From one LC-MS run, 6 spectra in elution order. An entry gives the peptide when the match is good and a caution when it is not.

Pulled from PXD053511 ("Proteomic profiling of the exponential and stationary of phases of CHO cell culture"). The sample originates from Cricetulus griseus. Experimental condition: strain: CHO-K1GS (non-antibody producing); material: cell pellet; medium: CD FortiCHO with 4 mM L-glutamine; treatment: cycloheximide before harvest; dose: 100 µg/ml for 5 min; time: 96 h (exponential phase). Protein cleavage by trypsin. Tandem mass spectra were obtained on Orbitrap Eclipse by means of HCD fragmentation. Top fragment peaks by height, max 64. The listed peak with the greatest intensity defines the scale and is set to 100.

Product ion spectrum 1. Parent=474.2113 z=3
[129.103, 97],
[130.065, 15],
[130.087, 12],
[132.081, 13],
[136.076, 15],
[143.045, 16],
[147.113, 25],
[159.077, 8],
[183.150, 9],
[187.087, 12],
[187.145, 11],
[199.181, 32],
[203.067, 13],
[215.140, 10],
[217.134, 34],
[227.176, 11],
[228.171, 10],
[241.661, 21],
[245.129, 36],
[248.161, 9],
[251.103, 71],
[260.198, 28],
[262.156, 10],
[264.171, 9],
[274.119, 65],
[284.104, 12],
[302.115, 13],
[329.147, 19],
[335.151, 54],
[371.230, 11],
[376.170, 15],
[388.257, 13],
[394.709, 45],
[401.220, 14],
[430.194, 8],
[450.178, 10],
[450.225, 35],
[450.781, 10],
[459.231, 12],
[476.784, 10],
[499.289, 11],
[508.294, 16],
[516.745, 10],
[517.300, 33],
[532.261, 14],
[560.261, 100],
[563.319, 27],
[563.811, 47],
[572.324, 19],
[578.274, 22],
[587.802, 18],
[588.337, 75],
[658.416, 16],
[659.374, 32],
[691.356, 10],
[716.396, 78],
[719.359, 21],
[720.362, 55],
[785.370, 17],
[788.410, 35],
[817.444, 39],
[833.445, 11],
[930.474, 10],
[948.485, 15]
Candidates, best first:
- DWSDEPIKDC[Carbamidomethyl]R, probability 99%
Annotation:
560.261	y9++
274.119	a2
335.151	y2
394.709	y6++
450.225	y7-H2O++
788.410	y6
578.274	y4
302.115	b2
284.104	b2-H2O
459.231	y7++
516.745	y8++
691.356	y5
450.178	y3
Probably co-isolated: VKPFMTGAAEQIK [z=3] - y1 147.113, b2 228.171, y2 260.198, y3 388.257, y4 517.300, y5 588.337, y6 659.374, y7 716.396, y8 817.444, y9 948.485

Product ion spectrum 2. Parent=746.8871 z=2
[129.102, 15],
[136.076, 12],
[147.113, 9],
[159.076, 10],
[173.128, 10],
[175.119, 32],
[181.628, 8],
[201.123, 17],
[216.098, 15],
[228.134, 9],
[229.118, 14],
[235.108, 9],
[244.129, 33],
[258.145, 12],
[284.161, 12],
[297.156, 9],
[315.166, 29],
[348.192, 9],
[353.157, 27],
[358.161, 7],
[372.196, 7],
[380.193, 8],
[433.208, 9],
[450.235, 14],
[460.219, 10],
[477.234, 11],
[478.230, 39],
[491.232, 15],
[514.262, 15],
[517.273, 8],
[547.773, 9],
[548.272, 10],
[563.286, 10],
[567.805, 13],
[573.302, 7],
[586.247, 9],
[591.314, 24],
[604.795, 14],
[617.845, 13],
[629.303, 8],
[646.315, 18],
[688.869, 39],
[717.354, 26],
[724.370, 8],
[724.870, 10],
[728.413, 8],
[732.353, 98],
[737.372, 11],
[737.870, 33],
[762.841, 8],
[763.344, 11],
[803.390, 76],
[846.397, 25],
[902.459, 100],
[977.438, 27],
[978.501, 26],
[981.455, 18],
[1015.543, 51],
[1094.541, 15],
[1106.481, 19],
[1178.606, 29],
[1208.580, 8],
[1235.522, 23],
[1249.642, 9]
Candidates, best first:
- SGVAYIVAPSGSAADK, probability 99%
Annotation:
902.459	y10
732.353	y8
803.390	y9
1015.543	y11
478.230	b5
244.129	b3
315.166	b4
1178.606	y12
591.314	b6
129.102	y1-H2O
216.098	int. GSA
450.235	a5
136.076	Y immonium
460.219	b5-H2O
159.076	int. SA
548.272	y6
1249.642	y13
235.108	int. AY
297.156	b4-H2O
348.192	int. AYI
147.113	y1
228.134	int. GVA
573.302	b6-H2O

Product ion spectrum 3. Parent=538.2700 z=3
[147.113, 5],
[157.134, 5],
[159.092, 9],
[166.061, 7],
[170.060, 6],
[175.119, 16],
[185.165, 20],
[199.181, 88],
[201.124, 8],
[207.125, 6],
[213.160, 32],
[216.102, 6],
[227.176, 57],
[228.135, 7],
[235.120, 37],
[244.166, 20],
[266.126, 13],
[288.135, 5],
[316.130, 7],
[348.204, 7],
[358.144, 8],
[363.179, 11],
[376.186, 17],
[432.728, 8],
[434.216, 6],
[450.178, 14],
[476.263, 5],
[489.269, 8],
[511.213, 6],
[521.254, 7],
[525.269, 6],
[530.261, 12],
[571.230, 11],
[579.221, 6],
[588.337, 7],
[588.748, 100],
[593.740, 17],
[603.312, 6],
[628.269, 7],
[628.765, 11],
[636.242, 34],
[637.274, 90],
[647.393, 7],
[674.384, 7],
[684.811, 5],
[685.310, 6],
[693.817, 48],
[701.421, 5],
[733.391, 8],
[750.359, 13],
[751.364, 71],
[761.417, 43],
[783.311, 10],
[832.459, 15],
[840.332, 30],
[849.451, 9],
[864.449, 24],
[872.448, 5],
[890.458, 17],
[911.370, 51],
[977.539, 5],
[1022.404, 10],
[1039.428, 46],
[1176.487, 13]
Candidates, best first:
- LLLPHQAGFGEC[Carbamidomethyl]DR, probability 99%
Annotation:
588.748	y10++
637.274	y11++
199.181	a2
227.176	b2
911.370	y8
693.817	y12++
1039.428	y9
235.120	int. PH
636.242	y5
840.332	y7
175.119	y1
450.178	y3
750.359	y13++
266.126	int. HQ
1176.487	y10
628.765	y11-NH3++
363.179	int. PHQ
1022.404	y9-NH3
783.311	y6
348.204	int. LPH
628.269	y11-H2O++
207.125	int. PH-CO
579.221	y4
511.213	y9-H2O++
434.216	int. PHQA
685.310	y12-H2O++ 13C
684.811	y12-H2O++
476.263	int. LPHQ

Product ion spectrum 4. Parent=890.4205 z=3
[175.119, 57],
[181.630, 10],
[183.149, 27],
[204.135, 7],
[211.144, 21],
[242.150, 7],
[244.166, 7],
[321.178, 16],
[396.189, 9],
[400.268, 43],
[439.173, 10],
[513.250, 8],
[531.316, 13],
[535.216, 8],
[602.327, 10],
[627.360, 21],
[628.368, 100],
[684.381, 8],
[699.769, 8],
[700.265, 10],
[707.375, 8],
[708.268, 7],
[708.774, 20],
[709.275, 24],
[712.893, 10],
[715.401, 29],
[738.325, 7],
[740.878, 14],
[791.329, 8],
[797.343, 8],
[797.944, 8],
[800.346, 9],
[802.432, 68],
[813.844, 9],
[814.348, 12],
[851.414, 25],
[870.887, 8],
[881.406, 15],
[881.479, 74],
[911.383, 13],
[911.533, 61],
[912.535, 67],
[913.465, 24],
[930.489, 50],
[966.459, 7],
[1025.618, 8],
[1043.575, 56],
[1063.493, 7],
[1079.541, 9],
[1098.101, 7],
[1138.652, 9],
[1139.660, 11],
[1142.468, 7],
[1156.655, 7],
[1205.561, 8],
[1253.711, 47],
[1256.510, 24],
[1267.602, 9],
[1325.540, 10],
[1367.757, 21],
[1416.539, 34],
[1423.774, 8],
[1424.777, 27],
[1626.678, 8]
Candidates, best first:
- WDHPNFNSSGNC[Carbamidomethyl]PILQSSPPLSSK, probability 99%
Annotation:
628.368	y6
802.432	y8
1043.575	y10
930.489	y9
1253.711	y12
1416.539	b12
715.401	y7
183.149	int. PI-CO
913.465	y9-NH3
1256.510	b11
709.275	b12++ 13C
627.360	y12++
211.144	int. PI
708.774	b12++
321.178	y3
911.383	b7
531.316	y5
814.348	b14++ 13C
1139.660	y11-H2O 13C
439.173	b3
700.265	b12-NH3++
813.844	b14++
1138.652	y11-H2O
707.375	y13++
699.769	b12-H2O++
1626.678	b14
797.343	b6
1142.468	b10
242.150	int. LQ
1156.655	y11

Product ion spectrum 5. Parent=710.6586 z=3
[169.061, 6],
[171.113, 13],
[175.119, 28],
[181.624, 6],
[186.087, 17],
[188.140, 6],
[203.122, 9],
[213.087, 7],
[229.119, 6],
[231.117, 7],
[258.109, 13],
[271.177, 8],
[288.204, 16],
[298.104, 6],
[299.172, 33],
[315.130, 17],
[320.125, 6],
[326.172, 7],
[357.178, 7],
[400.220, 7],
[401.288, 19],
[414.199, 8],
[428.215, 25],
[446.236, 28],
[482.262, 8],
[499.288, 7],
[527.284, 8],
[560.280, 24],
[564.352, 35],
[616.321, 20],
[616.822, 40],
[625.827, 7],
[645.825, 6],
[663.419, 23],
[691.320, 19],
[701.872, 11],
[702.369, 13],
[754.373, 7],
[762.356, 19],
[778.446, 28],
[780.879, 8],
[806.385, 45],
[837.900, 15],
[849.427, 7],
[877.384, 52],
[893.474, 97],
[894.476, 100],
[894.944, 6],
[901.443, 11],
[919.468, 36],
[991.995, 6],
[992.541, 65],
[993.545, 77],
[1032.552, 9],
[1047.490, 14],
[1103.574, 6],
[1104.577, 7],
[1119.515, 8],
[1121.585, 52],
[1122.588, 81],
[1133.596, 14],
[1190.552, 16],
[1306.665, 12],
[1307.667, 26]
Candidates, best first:
- ETFGVNNTGYGIDAMNPSSR, probability 90%
Annotation:
877.384	y8
446.236	y4
175.119	y1
560.280	y5
691.320	y6
1047.490	y10
213.087	b2-H2O
Probably co-isolated: LGQEVDDVYLIR [z=2] - b2 171.113, y2 288.204, b3 299.172, y3 401.288, b4 428.215, b5 527.284, y4 564.352, y5 663.419, y6 778.446, y7 893.474, y8 992.541, y9 1121.585, y11 1306.665

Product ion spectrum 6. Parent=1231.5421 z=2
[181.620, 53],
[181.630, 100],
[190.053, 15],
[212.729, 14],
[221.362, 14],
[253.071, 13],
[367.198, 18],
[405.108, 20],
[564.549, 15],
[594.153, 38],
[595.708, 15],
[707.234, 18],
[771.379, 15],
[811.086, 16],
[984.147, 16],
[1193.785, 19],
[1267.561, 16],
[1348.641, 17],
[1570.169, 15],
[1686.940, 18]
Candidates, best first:
- [Acetyl]-M[Oxidation]EC[Carbamidomethyl]DLMETDILESLEDLGYK, probability 60%
Annotation:
594.153	b4
367.198	y3
707.234	b5
190.053	b1